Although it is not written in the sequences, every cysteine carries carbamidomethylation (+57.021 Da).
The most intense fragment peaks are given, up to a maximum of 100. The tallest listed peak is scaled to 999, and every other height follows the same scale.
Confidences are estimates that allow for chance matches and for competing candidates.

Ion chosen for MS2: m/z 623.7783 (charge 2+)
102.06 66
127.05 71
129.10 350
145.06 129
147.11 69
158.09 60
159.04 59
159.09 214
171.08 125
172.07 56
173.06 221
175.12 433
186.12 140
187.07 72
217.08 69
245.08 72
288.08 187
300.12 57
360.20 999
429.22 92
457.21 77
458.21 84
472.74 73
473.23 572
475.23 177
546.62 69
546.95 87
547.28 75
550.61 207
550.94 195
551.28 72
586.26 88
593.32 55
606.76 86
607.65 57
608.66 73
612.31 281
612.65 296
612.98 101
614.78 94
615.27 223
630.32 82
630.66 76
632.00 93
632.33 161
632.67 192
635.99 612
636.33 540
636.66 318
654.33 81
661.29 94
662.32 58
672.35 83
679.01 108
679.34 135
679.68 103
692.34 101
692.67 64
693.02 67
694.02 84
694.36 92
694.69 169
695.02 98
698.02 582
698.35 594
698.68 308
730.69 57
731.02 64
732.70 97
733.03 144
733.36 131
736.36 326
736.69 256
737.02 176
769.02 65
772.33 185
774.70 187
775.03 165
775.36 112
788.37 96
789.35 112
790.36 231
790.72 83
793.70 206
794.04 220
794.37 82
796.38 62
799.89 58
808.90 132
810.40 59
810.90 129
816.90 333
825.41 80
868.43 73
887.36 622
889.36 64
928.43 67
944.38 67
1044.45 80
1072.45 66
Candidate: WDRQGEDGQR
Est. probability: 0.99
PTMs: none
Elemental formula: C50H75N19O19
Calculated mass: 1245.5487 Da
Precursor error: -5.3 ppm
Explained intensity: 27%
Bonds covered: 7 of 9
Measured neutral mass: 1245.542 Da
Labelled peaks: y3 at 360.20 | b7 at 887.36 | y8^2 at 473.23 | y1 at 175.12 | precursor-NH3^2 at 615.27 | Imm-W at 159.09 | b6 at 772.33 | y4 at 475.23 | y7 at 789.35 | precursor-H2O^2 at 614.78 | y6 at 661.29 | y5-H2O at 586.26 | b3 at 458.21 | a9 at 1044.45 | y4-H2O at 457.21 | y8-NH3 at 928.43 | b8 at 944.38 | Imm-E at 102.06 | b9 at 1072.45 | y1-NH3 at 158.09

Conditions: The origin of the sample is Mus musculus. Fibroblast-derived ECM decellularized (Triton X-100, ammonium hydroxide), solubilized in 8 M urea/DTT, deglycosylated, Lys-C/trypsin digested; nanoLC C18 120-min gradient, Orbitrap Velos Pro, data-dependent top-10 HCD. The enzyme used for digestion was trypsin. Instrument for these spectra: LTQ Orbitrap Velos.